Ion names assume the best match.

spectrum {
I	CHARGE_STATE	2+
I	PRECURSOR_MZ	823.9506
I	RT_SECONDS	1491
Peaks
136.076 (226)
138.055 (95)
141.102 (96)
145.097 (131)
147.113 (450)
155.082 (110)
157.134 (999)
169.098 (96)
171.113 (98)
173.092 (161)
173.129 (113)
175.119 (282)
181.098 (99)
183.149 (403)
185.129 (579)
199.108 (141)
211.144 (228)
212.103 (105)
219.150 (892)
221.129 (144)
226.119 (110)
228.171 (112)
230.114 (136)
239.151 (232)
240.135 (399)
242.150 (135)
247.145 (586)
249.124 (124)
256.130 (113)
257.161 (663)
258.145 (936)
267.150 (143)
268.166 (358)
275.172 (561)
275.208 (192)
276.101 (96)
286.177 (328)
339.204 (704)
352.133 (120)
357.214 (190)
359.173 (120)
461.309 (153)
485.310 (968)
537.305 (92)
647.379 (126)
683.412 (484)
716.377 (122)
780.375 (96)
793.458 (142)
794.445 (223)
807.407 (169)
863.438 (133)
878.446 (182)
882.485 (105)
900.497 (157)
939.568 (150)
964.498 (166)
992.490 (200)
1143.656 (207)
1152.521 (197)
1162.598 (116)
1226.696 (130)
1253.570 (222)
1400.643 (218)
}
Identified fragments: 147.113 is y1 +K | 275.172 is y2 +Q | 485.310 is y4 +PI | 683.412 is y6 +PT | 939.568 is y8 +KQ | 1143.656 is y10 +GF | 185.129 is b2 +AI | 286.177 is b3 +T | 357.214 is b4 +A | 964.498 is b9 | 1162.598 is b11 +PT | 257.161 is y2-H2O | 258.145 is y2-NH3 | 793.458 is y7-H2O | 794.445 is y7-NH3 | 1226.696 is y11-CH4SO | 268.166 is b3-H2O | 339.204 is b4-H2O | 900.497 is b9-CH4SO | 157.134 is a2 | 145.097 is internal TA-CO | 155.082 is internal TA-H2O | 171.113 is internal PT-CO | 173.092 is internal TA | 181.098 is internal PT-H2O | 183.149 is internal PI-CO | 199.108 is internal PT | 211.144 is internal PI | 226.119 is internal QP | 242.150 is internal IQ | 276.101 is internal AM(ox)G | 352.133 is internal M(ox)GF | 537.305 is internal PTPIQ
Peptide matches:
  AITAM(ox)GFKQPTPIQK [99%]
PTMs: oxidation on M5
Monoisotopic mass: 1645.8862 Da
Explained intensity: 63%
Backbone bonds with an ion: 9 of 14
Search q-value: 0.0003
Source protein: Probable ATP-dependent RNA helicase DDX27 (DDX27, Q96GQ7)
Position in protein: 201-215
Species: Homo sapiens

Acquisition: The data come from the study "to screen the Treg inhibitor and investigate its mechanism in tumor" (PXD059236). The sample was prepared from Homo sapiens. Sample details: strain: HEK293T expressing RUNX1-Clu-Myc; genotype: overexpression of RUNX1-Clu-Myc; treatment: MG132 then Lanatoside C; dose: MG132 5 µM; time: MG132 1 h, then Lanatoside C 6 h. Digestion: trypsin. Fragmentation by HCD; spectra measured on Orbitrap Fusion Lumos.